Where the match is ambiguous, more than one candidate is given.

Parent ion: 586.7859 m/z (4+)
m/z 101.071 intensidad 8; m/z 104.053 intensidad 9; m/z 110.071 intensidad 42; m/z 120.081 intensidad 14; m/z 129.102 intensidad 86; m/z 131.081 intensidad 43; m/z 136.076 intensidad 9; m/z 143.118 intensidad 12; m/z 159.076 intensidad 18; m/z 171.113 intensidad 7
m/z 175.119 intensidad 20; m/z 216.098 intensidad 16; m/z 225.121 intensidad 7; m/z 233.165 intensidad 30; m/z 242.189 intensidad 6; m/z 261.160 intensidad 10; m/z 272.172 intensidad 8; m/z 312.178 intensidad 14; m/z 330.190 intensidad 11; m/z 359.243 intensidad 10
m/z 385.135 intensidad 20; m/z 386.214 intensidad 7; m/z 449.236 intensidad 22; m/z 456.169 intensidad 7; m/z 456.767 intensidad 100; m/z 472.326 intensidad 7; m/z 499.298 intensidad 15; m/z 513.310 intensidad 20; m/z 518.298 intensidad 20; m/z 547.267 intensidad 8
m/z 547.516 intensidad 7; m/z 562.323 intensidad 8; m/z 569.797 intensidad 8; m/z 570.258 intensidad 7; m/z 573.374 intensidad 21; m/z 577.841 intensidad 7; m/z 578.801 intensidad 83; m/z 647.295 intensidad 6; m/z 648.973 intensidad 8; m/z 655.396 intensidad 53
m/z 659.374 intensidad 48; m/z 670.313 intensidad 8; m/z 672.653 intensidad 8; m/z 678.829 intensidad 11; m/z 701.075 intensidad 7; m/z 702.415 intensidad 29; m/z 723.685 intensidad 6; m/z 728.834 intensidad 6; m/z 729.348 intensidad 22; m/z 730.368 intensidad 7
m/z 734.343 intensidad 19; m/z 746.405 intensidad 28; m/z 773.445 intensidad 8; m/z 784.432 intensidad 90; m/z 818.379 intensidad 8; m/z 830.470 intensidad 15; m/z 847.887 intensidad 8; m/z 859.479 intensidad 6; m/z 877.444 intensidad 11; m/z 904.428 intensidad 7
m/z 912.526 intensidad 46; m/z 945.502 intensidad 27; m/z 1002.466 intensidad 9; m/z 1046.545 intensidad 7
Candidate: SAGLAHLTHYC(pam)NQMSPLHHR
ID confidence: 70%
Could also be: another sequence or form, 30%
Ions assigned: imm(Q) at 101.071, imm(M) at 104.053, imm(H) at 110.071, a2 at 131.081, imm(Y) at 136.076, b2 at 159.076, y1 at 175.119, b3 at 216.098, y3(2+) at 225.121, y2 at 312.178, y5(2+) at 330.190, y3 at 449.236, y18(4+) at 547.267, y18(4+) M+1 at 547.516, y4 at 562.323, y10(2+) at 647.295, y15(3+) at 648.973, y5 at 659.374, b12(2+) at 670.313, y16(3+) at 672.653, y11(2+) at 728.834, y18(3+) at 729.348, b13(2+) at 734.343, y6 at 746.405, y13(2+) at 847.887, y7 at 877.444, y14(2+) at 904.428

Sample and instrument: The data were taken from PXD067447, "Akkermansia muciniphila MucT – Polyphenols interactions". The specimen is from Akkermansia muciniphila ATCC BAA-835. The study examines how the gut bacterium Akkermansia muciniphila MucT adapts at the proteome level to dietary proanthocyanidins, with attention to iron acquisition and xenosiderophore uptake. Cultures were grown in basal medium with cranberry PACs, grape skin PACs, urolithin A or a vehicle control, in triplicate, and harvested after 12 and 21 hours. Sample conditions: strain: MucT (ATCC BAA-835); material: cells; medium: basal medium; treatment: vehicle control; time: 12 h. The proteins had been digested by trypsin. Setup: Orbitrap Exploris 480, HCD.